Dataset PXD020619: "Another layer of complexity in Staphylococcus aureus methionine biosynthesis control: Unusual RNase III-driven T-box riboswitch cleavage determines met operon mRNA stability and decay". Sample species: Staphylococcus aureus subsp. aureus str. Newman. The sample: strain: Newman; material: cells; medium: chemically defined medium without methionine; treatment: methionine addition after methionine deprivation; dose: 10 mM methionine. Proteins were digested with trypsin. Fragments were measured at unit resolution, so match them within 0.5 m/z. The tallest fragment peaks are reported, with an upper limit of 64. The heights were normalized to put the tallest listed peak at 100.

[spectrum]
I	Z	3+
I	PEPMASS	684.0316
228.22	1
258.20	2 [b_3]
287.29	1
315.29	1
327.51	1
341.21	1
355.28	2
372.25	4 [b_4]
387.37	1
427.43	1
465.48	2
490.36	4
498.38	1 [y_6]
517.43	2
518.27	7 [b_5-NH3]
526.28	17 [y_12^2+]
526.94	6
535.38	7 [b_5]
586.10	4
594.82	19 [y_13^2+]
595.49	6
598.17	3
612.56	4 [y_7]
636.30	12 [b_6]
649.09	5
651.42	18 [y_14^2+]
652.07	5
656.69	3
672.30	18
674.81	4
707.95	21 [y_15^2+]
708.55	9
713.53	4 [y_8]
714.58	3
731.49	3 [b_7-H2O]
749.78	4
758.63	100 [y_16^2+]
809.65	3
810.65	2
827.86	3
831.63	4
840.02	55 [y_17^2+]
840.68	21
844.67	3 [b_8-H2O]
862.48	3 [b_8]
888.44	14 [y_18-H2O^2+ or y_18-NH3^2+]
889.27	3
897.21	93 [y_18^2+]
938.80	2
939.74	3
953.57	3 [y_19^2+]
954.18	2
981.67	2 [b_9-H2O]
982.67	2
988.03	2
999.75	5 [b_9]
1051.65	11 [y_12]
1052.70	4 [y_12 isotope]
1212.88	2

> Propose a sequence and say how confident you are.
1. SGLNYTILHPGALTNAAGSGK[Label:13C(6)15N(2)] (very strong, 99%)